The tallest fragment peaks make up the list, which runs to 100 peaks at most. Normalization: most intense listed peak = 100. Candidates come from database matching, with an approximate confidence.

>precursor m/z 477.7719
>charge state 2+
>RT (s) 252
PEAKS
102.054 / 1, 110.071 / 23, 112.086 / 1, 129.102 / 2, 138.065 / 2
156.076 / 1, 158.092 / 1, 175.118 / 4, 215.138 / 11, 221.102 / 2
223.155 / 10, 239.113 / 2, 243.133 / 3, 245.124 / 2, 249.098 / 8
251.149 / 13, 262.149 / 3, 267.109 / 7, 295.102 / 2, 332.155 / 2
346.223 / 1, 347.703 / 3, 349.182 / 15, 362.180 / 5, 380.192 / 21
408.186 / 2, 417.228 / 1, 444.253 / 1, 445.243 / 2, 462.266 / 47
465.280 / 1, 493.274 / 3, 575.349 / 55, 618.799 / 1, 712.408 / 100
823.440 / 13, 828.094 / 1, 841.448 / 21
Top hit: IEHLISSR
Certainty: 99%
Mods: none; Monoisotopic mass: 953.5294 Da; Explained intensity: 96%; Cleavages seen: 7 of 7; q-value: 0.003; Neutral mass: 953.529 Da
Assigned peaks: imm. E at 102.05, imm. H at 110.07, imm. R-NH3 at 112.09, y1-NH3 at 158.09, y1 at 175.12, a2 at 215.14, internal HL-CO at 223.16, internal EH-CO at 239.11, b2 at 243.13, y2-NH3 at 245.12, internal EH-H2O at 249.10, internal HL at 251.15, y2 at 262.15, internal EH at 267.11, y3-NH3 at 332.16, y6-H2O++ at 347.70, y3 at 349.18, b3-H2O at 362.18, b3 at 380.19, y4-H2O at 444.25, y4-NH3 at 445.24, y4 at 462.27, a4 at 465.28, b4 at 493.27, y5 at 575.35, y6 at 712.41, y7-H2O at 823.44, y7 at 841.45

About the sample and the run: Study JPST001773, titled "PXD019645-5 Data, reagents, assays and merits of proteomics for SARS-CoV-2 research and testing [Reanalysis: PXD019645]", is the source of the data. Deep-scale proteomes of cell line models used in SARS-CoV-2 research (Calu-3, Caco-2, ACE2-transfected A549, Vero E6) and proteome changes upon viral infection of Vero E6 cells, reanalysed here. The protease used was trypsin. Acquired on Orbitrap Fusion Lumos.